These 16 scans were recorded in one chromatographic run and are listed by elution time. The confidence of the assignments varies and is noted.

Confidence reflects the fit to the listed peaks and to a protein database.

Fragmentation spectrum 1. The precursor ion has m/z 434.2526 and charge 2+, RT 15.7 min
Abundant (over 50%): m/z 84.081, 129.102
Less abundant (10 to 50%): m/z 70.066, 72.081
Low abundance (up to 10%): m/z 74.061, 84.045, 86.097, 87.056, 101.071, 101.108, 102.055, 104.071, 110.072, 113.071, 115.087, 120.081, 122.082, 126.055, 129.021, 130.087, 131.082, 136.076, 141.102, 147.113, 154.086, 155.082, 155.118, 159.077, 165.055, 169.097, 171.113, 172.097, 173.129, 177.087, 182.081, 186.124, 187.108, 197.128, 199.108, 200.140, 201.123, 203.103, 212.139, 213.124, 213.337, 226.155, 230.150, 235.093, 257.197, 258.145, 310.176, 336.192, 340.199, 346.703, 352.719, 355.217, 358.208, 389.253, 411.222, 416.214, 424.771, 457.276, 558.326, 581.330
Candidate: GTKAVTKY
How sure: 90%
Marked peaks: imm V (72.081); imm T (74.061); imm K-NH3 (84.081); imm K (101.108); a2 (131.082); imm Y (136.076); b2 (159.077); y1 (182.081); y2 (310.176); b4-H2O (340.199); y6-NH3++ (346.703); y6++ (355.217); b4 (358.208); y3 (411.222); b5 (457.276); b6 (558.326); y5 (581.330)

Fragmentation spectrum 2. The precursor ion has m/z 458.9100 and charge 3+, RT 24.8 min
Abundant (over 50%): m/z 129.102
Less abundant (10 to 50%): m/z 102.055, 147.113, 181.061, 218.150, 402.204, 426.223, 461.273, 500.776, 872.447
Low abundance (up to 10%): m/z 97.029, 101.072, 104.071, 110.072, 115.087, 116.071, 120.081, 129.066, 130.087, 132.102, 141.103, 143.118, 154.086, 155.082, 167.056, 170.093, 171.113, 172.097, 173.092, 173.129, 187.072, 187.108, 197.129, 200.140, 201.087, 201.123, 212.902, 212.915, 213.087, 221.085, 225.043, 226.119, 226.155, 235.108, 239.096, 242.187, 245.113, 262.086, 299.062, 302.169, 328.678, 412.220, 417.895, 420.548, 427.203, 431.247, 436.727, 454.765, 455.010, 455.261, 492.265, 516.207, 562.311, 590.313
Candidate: unknown

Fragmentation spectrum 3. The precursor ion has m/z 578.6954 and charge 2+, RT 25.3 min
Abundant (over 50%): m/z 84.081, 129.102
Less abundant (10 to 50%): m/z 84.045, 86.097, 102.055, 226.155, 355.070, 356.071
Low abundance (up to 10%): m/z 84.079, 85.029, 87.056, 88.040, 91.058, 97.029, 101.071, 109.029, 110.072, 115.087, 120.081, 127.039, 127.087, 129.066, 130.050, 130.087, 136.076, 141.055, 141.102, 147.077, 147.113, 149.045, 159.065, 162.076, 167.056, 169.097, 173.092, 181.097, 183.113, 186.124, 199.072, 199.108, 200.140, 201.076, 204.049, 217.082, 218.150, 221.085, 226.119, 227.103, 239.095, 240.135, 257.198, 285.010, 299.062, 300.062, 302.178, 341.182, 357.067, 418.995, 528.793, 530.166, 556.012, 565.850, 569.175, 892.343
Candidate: none found

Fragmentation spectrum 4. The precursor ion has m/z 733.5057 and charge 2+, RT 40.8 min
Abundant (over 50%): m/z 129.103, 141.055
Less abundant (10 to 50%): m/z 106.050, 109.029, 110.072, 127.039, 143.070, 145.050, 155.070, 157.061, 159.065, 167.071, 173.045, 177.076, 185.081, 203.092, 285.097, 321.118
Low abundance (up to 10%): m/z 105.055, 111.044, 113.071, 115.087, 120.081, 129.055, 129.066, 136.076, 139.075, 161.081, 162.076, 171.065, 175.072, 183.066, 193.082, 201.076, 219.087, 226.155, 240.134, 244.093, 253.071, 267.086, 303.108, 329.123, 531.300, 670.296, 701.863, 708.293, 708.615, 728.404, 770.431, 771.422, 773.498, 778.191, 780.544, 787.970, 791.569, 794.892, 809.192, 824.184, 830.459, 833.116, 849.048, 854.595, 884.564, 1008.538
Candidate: no confident match

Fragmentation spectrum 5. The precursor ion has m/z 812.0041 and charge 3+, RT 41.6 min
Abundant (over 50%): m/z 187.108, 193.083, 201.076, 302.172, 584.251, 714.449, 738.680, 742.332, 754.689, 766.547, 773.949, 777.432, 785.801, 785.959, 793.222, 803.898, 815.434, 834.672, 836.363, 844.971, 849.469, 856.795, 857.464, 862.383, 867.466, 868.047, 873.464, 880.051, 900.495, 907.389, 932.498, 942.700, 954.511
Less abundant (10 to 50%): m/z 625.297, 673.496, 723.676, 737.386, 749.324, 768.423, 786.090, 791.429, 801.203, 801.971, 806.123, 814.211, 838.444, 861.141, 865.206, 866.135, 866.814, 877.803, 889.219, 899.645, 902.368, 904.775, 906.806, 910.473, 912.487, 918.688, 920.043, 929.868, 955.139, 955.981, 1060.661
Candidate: none found

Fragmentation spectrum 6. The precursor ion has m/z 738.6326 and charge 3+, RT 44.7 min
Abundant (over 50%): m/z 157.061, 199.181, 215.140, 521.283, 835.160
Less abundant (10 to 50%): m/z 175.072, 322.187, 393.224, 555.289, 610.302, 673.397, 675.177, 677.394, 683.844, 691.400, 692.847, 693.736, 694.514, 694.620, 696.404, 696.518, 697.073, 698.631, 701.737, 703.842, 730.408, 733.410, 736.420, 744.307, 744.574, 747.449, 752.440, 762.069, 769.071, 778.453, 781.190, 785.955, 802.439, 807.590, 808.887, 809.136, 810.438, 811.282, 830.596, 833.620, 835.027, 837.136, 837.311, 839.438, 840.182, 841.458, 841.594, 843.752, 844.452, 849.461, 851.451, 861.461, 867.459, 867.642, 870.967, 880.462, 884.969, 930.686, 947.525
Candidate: unassigned

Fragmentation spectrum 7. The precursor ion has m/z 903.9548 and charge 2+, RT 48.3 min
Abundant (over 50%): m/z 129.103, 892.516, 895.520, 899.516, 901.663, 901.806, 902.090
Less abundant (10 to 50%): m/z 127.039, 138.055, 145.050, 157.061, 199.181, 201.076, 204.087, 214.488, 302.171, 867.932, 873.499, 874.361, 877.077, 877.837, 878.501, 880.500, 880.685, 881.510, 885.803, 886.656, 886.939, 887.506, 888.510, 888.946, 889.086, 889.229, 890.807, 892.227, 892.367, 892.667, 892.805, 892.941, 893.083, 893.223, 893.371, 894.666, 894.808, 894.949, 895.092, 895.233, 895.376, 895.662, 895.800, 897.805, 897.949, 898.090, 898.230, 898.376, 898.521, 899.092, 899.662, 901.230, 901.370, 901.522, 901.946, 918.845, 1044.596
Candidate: unidentified

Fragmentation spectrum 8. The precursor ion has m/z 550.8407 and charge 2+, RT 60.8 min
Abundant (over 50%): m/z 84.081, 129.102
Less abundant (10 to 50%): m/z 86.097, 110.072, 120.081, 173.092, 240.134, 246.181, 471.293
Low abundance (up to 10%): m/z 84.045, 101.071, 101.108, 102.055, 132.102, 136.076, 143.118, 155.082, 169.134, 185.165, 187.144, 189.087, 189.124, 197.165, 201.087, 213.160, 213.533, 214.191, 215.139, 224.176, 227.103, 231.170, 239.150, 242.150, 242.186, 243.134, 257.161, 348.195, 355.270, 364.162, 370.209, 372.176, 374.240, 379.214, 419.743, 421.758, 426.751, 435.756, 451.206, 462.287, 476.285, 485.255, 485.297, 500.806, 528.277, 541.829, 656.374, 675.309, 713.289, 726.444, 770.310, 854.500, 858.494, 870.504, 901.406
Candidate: unassigned
A peptide near this m/z would explain some peaks: KILEELQKV/2 at m/z 550.34, with b2 (242.186); y2 (246.181); b3 (355.270); y3 (374.240); b6 (726.444); b7 (854.500); y7 (858.494)

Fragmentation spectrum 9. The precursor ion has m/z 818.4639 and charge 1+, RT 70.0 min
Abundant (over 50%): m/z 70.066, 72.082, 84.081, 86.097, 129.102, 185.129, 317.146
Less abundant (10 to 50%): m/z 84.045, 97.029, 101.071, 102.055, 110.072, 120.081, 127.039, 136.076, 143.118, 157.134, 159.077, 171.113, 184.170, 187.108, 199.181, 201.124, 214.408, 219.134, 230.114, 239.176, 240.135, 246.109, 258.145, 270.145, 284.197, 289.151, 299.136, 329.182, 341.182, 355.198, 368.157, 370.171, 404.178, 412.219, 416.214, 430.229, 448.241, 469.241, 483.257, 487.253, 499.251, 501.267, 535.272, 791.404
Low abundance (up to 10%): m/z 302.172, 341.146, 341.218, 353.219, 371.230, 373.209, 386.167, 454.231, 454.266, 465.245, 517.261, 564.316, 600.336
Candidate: IAVSTGASL
How sure: 90%
Protein's organism: Homo sapiens
Marked peaks: imm V (72.082); imm L/I (86.097); a2 (157.134); b2 (185.129); y2-H2O (201.124); y2 (219.134); TGA internal (230.114); AVS-H2O internal (240.135); STG internal (246.109); AVS internal (258.145); b3 (284.197); STGA internal (317.146); y4-H2O (329.182); b4-H2O (353.219); b4 (371.230); y5-H2O (430.229); y5 (448.241); b5-H2O (454.266); y6-H2O (517.261); y6 (535.272); b7 (600.336)

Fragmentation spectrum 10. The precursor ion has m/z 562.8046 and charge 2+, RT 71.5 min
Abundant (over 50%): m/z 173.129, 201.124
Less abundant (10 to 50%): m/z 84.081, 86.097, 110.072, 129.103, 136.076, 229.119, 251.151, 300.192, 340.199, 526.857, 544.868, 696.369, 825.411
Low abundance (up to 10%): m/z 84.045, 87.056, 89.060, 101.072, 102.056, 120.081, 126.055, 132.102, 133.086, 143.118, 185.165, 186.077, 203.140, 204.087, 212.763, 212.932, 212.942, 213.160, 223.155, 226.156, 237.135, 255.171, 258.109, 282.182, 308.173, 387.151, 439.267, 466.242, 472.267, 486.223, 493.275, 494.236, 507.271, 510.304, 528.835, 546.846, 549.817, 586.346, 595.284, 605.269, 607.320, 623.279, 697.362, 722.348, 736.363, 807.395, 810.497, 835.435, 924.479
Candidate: SLVEGEAVHLA
How sure: 98%
Marked peaks: imm E-H2O (84.045); imm L/I (86.097); imm E (102.056); imm H (110.072); a2 (173.129); LV-CO internal (185.165); b2 (201.124); y2 (203.140); LV internal (213.160); HL-CO internal (223.155); VE internal (229.119); VH internal (237.135); HL internal (251.151); GEA internal (258.109); b3-H2O (282.182); b3 (300.192); AVH internal (308.173); y3 (340.199); EGEA internal (387.151); y4 (439.267); y5 (510.304); y7 (696.369); y8-H2O (807.395); y8 (825.411); y9 (924.479)

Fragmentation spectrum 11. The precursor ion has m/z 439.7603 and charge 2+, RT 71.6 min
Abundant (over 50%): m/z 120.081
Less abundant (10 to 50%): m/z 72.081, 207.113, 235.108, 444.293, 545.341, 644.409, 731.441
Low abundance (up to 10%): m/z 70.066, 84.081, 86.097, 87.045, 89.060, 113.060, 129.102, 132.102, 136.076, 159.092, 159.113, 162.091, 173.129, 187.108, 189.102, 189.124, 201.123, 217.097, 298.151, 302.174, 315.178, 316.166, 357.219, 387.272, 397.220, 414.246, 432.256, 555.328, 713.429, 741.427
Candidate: FSVTGRVL
How sure: 98%
Marked peaks: imm V (72.081); imm L/I (86.097); imm F (120.081); y1 (132.102); SV-CO internal (159.113); VT-CO internal (173.129); SV internal (187.108); VT internal (201.123); a2 (207.113); b2-H2O (217.097); b2 (235.108); TGR internal (315.178); b3-H2O (316.166); y7-H2O++ (357.219); y3 (387.272); VTGR internal (414.246); y4 (444.293); y5 (545.341); y6 (644.409); y7-H2O (713.429); y7 (731.441)

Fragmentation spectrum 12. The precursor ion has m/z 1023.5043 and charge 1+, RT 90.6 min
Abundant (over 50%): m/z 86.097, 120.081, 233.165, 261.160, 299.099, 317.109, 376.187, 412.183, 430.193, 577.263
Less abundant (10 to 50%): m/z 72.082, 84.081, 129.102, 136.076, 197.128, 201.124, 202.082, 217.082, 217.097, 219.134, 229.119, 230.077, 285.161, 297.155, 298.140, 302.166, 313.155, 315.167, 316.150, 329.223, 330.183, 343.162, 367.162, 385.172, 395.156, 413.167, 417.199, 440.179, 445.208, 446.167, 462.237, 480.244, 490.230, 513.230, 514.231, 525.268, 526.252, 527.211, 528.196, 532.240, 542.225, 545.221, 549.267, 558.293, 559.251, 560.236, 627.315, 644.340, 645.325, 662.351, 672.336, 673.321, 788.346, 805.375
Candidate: FLDNSLDTV
How sure: 90%
Protein's organism: Homo sapiens
Marked peaks: imm V (72.082); imm L/I (86.097); imm F (120.081); y2-H2O (201.124); y2 (219.134); a2 (233.165); b2 (261.160); NSL-H2O internal (297.155); DNS-H2O internal (299.099); NSL internal (315.167); y3-H2O (316.150); DNS internal (317.109); LDN internal (343.162); b3 (376.187); SLDT internal (417.199); LDNS internal (430.193); a4 (462.237); b4 (490.230); a5 (549.267); b5-H2O (559.251); b5-NH3 (560.236); b5 (577.263); b6-H2O (672.336); b6-NH3 (673.321); b7-NH3 (788.346); b7 (805.375)

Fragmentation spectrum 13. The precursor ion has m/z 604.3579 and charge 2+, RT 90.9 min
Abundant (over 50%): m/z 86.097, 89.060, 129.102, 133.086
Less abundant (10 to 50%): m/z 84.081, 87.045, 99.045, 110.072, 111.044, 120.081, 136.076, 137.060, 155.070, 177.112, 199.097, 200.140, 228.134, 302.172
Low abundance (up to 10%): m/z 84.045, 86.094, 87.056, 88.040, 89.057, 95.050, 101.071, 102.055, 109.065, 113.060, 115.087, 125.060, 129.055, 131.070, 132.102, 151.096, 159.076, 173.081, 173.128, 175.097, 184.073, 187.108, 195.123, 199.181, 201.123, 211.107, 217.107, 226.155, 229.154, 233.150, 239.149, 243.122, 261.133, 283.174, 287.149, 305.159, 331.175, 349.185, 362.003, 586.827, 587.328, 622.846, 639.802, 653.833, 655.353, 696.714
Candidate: no confident match

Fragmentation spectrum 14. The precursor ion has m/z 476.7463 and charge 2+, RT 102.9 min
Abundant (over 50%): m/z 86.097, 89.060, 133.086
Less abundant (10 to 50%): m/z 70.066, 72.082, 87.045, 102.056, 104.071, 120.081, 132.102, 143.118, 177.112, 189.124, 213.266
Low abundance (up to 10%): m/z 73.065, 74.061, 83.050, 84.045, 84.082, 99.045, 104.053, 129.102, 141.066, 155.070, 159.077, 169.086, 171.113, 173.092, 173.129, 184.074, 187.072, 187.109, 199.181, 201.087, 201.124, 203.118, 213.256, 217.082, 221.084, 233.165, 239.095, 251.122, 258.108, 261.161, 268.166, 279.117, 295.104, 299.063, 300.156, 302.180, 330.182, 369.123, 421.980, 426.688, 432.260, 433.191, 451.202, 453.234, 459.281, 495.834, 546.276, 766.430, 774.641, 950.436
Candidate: not identified

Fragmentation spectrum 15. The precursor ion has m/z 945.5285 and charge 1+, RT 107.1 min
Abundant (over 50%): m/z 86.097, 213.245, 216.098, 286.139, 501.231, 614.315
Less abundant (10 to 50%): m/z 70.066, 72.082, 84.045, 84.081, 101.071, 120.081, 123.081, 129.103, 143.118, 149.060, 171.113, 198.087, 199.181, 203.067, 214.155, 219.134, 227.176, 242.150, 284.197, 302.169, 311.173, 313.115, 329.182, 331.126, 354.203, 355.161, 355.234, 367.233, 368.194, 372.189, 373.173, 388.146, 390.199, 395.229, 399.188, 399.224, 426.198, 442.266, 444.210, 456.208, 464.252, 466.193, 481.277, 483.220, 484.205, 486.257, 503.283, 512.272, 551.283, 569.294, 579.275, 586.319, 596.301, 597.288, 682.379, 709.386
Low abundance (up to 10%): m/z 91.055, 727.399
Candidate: GLDSQLISL
How sure: 95%
Protein's organism: Homo sapiens
Marked peaks: imm Q-NH3 (84.045); imm L/I (86.097); imm Q (101.071); a2 (143.118); b2 (171.113); y2 (219.134); b3 (286.139); SQL-H2O internal (311.173); DSQ-H2O internal (313.115); SQL internal (329.182); DSQ internal (331.126); b4-H2O (355.161); QLI internal (355.234); b4 (373.173); SQLI internal (442.266); LDSQ internal (444.210); b5-H2O (483.220); b5-NH3 (484.205); b5 (501.231); a6 (586.319); b6-H2O (596.301); b6-NH3 (597.288); b6 (614.315); b7-H2O (709.386); b7 (727.399)

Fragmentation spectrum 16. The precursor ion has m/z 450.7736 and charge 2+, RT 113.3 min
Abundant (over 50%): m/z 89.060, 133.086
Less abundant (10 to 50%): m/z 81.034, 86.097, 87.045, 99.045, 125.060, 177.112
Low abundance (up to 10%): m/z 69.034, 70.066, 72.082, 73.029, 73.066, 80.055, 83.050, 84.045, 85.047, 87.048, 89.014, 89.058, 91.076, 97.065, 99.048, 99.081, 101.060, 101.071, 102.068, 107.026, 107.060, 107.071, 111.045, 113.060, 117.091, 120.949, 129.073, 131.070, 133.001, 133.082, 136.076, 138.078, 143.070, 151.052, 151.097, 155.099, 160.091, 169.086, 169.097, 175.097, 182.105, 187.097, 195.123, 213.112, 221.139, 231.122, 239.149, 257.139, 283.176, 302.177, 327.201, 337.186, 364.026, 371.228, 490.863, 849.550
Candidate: unknown

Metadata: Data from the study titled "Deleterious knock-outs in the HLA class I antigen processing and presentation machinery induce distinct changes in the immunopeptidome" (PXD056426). The origin of the sample is Homo sapiens. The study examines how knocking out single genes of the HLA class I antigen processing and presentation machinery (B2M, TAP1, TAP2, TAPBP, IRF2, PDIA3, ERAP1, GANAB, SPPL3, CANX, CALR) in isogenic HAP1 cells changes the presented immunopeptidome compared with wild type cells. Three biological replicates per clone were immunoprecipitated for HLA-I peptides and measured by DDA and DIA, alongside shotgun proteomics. Recorded for this sample: strain: HAP1; material: cultured cells; extract: HLA class I immunopeptides (W6/32 immunoprecipitation). No protease step here; the peptides were measured undigested. Instrument: Q Exactive HF (fragmentation by HCD).